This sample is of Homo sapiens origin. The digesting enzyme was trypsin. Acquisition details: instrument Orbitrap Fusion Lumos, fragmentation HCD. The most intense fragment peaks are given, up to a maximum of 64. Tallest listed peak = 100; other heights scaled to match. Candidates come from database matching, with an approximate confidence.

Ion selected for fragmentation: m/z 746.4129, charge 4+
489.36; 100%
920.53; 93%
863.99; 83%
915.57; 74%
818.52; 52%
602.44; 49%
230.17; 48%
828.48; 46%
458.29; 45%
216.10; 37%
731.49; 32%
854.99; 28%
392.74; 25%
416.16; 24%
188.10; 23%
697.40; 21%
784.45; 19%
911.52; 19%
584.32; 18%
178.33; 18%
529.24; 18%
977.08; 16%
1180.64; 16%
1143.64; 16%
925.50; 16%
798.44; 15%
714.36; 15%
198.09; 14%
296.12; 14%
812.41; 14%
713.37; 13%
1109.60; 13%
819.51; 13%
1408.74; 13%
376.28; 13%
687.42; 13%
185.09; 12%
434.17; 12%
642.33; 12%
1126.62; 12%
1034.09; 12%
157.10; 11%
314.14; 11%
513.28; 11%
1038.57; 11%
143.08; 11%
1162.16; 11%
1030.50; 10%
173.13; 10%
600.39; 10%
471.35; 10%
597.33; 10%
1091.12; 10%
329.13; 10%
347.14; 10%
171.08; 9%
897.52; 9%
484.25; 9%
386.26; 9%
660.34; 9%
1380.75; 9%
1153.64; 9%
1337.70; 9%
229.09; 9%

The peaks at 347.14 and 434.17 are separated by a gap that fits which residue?
The residue mass of serine (S) is 87.03, which matches the gap of 87.03.

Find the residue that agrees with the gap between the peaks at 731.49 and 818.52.
Delta = 87.03; match: serine (S) (residue mass 87.03).

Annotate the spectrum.
y2+: 489.36
y3+: 602.44
y4+: 731.49
y5+: 818.52
y6+: 915.57
y6++: 458.29
y13++: 828.48
y14++: 863.99
y15++: 920.53
y16++: 977.08
y17++: 1034.09
y18++: 1091.12
y20++: 1162.16
b2+: 216.10
b3+: 347.14
b4+: 434.17
b6+: 660.34
b10+: 1030.50
y2-H2O+: 471.35
y14-H2O++: 854.99
y15-H2O++: 911.52
y20-NH3++: 1153.64
b2-H2O+: 198.09
b3-H2O+: 329.13
b4-H2O+: 416.16
b5-H2O+: 529.24
b6-H2O+: 642.33
b7-H2O+: 713.37
b7-NH3+: 714.36
a2+: 188.10
internal AA: 143.08
internal PS-CO: 157.10
internal PS: 185.09
internal NN: 229.09
internal PSE-H2O: 296.12
internal PSE: 314.14
internal ELK(tmt): 600.39
internal SELK(tmt): 687.42
whole tag: 230.17

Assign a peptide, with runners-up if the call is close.
NTMSLLAANNLLAGLRGEPMPSELK(tmt)L (0.99)

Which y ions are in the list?
y2, y3, y4, y5, y6, y13, y14, y15, y16, y17, y18 and y20.

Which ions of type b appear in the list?
b2, b3, b4, b6 and b10.